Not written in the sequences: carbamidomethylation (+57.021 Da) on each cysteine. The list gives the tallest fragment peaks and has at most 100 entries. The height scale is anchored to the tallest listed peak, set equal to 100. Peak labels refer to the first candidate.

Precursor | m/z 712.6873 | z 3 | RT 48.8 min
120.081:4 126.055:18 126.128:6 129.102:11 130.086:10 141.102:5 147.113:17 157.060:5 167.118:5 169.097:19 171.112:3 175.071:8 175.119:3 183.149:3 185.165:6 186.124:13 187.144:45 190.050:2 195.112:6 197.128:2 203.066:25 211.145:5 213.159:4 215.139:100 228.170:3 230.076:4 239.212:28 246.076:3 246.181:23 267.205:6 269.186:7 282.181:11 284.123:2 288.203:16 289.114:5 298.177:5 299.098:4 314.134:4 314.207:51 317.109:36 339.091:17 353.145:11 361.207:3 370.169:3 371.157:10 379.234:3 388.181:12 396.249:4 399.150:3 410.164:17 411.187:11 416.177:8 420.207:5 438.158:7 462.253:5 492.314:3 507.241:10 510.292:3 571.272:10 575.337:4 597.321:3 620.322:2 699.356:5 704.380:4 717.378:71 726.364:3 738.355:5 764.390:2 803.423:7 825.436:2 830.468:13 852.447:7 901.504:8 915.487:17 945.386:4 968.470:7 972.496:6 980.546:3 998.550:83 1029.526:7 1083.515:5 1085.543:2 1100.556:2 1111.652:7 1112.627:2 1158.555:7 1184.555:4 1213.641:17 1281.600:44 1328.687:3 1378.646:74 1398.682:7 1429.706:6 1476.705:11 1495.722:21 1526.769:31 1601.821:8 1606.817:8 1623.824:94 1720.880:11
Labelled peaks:
147.113 y1
246.181 y2
361.207 y3
462.253 y4
575.337 y5
726.364 y6
825.436 y7
972.496 y8
1100.556 y9
1213.641 y10
1429.706 y12
1526.769 y13
1623.824 y14
1720.880 y15
203.066 b2
317.109 b3
416.177 b4
129.102 y1-H2O
130.086 y1-NH3
228.170 y2-H2O
299.098 b3-H2O
399.150 b4-NH3
175.071 a2
289.114 a3
388.181 a4
314.134 internal PTD
411.187 internal PPTD
120.081 F immonium
Assignment: SDNVPPPTDLQFVELTDVK and a sodium ion in place of a proton (+21.982 Da), position not fixed by the fragments, fairly confident, 90%
From protein: Fibronectin (Fn1, P11276)

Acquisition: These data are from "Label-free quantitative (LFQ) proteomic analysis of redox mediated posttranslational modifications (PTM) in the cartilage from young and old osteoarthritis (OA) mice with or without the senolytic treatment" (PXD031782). This sample is of Mus musculus origin. Sample conditions: strain: C57BL/6; material: knee joint cartilage; health: osteoarthritis (anterior cruciate ligament transection). Cleaved with trypsin. Recorded on Q Exactive HF.